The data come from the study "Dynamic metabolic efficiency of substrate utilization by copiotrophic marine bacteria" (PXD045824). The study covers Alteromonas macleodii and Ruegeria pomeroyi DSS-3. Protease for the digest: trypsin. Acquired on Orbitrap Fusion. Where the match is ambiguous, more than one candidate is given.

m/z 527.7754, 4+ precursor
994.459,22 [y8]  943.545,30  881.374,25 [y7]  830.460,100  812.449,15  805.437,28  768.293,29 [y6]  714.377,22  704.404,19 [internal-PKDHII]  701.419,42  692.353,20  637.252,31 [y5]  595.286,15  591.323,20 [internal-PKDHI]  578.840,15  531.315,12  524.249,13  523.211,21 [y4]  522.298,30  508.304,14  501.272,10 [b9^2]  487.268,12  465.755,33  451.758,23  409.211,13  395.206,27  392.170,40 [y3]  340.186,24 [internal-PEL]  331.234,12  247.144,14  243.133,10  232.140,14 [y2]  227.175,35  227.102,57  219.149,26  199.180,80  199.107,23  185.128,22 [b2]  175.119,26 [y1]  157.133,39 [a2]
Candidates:
1) LAPELPKDHIIIMNMC[+57.0215]GR | 0.99
Intensity explained: 32%
Bonds covered: 10 of 17
Source protein: Tryptophan synthase beta chain (trpB, Q5LV94)
Location: 373-390
Organism: Ruegeria pomeroyi
Measured neutral mass: 2107.072 Da
Order taken from the database: L1-A2, P3-H9